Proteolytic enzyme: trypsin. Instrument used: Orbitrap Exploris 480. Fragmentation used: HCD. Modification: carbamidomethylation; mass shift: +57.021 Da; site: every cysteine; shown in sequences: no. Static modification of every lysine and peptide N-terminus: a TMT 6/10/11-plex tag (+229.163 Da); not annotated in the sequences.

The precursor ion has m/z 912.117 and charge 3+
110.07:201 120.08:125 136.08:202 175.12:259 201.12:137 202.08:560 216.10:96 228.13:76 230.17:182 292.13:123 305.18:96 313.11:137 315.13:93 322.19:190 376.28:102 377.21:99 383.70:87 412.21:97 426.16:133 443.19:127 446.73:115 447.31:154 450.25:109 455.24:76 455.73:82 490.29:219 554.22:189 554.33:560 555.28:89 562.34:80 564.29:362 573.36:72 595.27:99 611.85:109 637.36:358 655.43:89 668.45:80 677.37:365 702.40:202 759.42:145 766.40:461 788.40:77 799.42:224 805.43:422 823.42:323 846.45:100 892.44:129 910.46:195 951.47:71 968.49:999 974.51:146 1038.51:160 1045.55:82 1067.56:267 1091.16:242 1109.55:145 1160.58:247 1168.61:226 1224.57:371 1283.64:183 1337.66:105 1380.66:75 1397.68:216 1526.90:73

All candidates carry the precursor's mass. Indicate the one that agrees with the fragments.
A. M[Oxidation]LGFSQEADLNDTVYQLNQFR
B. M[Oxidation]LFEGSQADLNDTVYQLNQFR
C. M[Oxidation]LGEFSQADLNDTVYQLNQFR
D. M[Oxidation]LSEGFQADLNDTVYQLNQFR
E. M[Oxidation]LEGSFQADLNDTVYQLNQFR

Answer: B (M[Oxidation]LFEGSQADLNDTVYQLNQFR).

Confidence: 99%
Annotated peaks: 968.49 = y7, 766.40 = b4, 805.43 = y6, 1224.57 = b9, 677.37 = y5, 564.29 = y4, 637.36 = b3, 823.42 = b5, 1067.56 = y8, 175.12 = y1, 1160.58 = b9-CH4SO, 1168.61 = y9, 490.29 = b2, 1397.68 = y11, 702.40 = b4-CH4SO, 136.08 = imm. Y, 910.46 = b6, 322.19 = y2, 1283.64 = y10, 230.17 = whole tag, 1038.51 = b7, 974.51 = b7-CH4SO, 759.42 = b5-CH4SO, 1109.55 = b8, 201.12 = internal TV, 892.44 = b6-H2O, 120.08 = imm. F, 292.13 = internal YQ, 450.25 = y3, 1337.66 = b10, 846.45 = b6-CH4SO, 377.21 = b1, 216.10 = internal SQ, 315.13 = internal QAD, 1045.55 = b8-CH4SO, 788.40 = y6-NH3, 228.13 = internal LN, 1380.66 = y11-NH3, 573.36 = b3-CH4SO, 951.47 = y7-NH3